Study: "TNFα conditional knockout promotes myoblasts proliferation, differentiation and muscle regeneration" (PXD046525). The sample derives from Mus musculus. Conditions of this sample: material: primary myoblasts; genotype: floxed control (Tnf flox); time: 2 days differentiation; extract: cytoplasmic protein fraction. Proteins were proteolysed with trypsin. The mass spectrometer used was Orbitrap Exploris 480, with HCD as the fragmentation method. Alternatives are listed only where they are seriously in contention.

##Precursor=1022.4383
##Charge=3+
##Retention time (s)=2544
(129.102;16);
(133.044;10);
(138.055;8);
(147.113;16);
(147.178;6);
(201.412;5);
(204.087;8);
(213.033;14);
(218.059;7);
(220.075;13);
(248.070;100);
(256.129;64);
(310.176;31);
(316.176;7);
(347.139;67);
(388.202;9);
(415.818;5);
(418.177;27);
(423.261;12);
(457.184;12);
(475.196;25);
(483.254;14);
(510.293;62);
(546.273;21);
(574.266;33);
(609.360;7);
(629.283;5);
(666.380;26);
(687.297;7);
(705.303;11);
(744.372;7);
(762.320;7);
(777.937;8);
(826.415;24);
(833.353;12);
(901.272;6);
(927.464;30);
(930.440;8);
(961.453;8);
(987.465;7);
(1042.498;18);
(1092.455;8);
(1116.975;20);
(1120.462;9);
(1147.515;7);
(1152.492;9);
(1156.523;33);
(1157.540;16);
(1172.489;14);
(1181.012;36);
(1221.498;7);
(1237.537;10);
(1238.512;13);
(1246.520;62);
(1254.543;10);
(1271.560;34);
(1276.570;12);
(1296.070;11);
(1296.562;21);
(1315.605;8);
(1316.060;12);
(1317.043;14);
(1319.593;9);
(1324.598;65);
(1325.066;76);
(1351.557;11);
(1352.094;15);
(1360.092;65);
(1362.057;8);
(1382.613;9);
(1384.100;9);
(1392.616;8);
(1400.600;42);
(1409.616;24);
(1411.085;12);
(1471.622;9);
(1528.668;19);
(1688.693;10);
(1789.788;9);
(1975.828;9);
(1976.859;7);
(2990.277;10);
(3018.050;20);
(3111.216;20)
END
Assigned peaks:
y1+ 147.113
y2+ 310.176
y3+ 423.261
y4+ 510.293
y5+ 609.360
y6+ 666.380
y7+ 826.415
y8+ 927.464
y9+ 1042.498
y10+ 1156.523
y11+ 1271.560
y12+ 1400.600
y13+ 1471.622
y14+ 1528.668
y15+ 1688.693
y18+ 1975.828
y20++ 1116.975
y21++ 1152.492
y22++ 1181.012
y23++ 1246.520
y24++ 1296.070
y26++ 1360.092
y27++ 1409.616
b2+ 248.070
b3+ 347.139
b4+ 418.177
b5+ 475.196
b6+ 574.266
b7+ 705.303
b8+ 762.320
b9+ 833.353
b10+ 961.453
b12+ 1147.515
b13+ 1276.570
b22++ 1120.462
y1-H2O+ 129.102
y11-NH3+ 1254.543
y12-H2O+ 1382.613
y22-NH3++ 1172.489
y23-H2O++ 1237.537
y25-NH3++ 1316.060
y26-NH3++ 1351.557
b5-H2O+ 457.184
b7-H2O+ 687.297
a2+ 220.075
a6+ 546.273
internal C(cam)G 218.059
internal MGAK 388.202
immonium C(cam) 133.044
y24++ M+1 1296.562
Proposed peptide: SC(cam)VAGVMGAKEGETC(cam)GAEDNDTC(cam)GVSLYK
Probability correct: 0.99
Not ruled out: none found
Formula: C122H197N35O49S4; Calculated mass: 3064.2882 Da; Mass error: +1.6 ppm; Matched intensity: 69%; Bonds covered: 27 of 28; Protein's organism: Mus musculus